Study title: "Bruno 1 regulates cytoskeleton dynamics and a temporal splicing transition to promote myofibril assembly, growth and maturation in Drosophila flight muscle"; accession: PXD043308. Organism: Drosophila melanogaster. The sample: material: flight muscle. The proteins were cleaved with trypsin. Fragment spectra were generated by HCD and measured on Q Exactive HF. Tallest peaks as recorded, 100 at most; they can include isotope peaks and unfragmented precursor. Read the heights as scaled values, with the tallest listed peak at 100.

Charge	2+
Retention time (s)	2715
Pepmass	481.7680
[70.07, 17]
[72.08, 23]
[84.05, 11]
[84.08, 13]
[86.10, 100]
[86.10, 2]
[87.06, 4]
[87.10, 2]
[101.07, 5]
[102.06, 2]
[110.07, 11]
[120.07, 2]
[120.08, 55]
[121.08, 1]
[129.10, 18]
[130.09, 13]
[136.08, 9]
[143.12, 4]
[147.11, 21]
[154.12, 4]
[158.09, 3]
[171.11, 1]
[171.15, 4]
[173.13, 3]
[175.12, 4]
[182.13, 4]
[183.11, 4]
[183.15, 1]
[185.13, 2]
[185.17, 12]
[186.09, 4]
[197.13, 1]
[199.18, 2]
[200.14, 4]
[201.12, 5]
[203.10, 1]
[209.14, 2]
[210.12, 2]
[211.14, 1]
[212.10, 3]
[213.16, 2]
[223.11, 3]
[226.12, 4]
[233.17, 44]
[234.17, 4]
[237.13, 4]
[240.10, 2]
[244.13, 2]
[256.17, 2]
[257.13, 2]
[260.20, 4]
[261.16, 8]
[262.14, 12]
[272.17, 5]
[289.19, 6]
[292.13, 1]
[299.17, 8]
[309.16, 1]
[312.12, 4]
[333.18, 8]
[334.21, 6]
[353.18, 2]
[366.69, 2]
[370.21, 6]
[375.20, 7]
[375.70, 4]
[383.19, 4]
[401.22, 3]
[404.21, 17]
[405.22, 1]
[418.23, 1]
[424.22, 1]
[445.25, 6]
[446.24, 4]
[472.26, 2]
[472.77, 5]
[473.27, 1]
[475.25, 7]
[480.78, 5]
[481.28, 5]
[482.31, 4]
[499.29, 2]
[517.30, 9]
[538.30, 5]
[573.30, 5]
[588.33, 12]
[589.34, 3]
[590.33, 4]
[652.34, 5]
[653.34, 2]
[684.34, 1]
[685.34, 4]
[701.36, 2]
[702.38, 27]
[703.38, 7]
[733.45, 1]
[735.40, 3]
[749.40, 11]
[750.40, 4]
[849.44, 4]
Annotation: 147.11 y1 +K, 262.14 y2 +D, 333.18 y3 +A, 404.21 y4 +A, 517.30 y5 +L, 588.33 y6 +A, 702.38 y7 +N, 849.44 y8 +F, 261.16 b2 +LF, 375.20 b3 +N, 446.24 b4 +A, 129.10 y1-H2O, 130.09 y1-NH3, 244.13 y2-H2O, 499.29 y5-H2O, 685.34 y7-NH3, 233.17 a2, 472.77 parent-H2O^2+, 158.09 NA-CO internal, 185.13 AL internal, 186.09 NA internal, 256.17 ALA internal, 299.17 NAL internal, 370.21 NALA internal, 84.08 Imm-K-NH3, 86.10 Imm-L/I, 87.06 Imm-N, 120.08 Imm-F, 87.10 Imm-L/I isotope, 121.08 Imm-F isotope, 234.17 a2 isotope, 405.22 y4 isotope, 473.27 parent-H2O^2+ isotope, 589.34 y6 isotope, 703.38 y7 isotope
Best hit: LFNALAADK (confidence 99%)
Chemical formula: C44H71N11O13 | Theoretical neutral mass: 961.5233 Da | Precursor mass error: -1.9 ppm | Matched intensity: 61% | Cleavages seen: 8 of 8 | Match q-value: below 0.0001 | Order not shown by the fragments: none